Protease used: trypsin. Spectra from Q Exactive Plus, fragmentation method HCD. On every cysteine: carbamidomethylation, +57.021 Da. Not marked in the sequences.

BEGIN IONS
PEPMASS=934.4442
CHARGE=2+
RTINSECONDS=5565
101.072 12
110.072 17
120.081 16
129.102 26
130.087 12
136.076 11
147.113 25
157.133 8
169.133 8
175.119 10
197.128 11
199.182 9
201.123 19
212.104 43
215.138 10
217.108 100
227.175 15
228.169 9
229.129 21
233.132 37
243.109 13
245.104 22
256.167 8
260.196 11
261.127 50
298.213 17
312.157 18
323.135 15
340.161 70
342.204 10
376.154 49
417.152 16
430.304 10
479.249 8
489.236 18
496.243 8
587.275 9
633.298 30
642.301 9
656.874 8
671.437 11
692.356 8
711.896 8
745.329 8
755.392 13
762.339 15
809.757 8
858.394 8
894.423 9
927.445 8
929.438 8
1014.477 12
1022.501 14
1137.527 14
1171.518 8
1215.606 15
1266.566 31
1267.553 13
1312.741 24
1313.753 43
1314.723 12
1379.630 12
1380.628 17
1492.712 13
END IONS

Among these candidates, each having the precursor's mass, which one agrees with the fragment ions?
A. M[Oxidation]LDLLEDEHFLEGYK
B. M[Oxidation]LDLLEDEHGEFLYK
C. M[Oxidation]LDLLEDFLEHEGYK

C fits best. Matched fragment ions of the b and y series: 10 for A, 9 for B and 12 for C.

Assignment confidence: very high
Assignments: immonium H 110.072; immonium F 120.081; y(1)-H2O 129.102; y(1)-NH3 130.087; immonium Y 136.076; y(1) 147.113; b(2)-CH4SO 197.128; a(2) 233.132; b(2) 261.127; b(3)-CH4SO 312.157; int(LDL) 342.204; b(3) 376.154; b(4) 489.236; y(4) 496.243; y(5) 633.298; y(6)-NH3 745.329; y(6) 762.339; y(7)-NH3 858.394; y(8) 1022.501; y(9) 1137.527; y(10) 1266.566; y(11) 1379.630; y(11) iso1 1380.628; y(12) 1492.712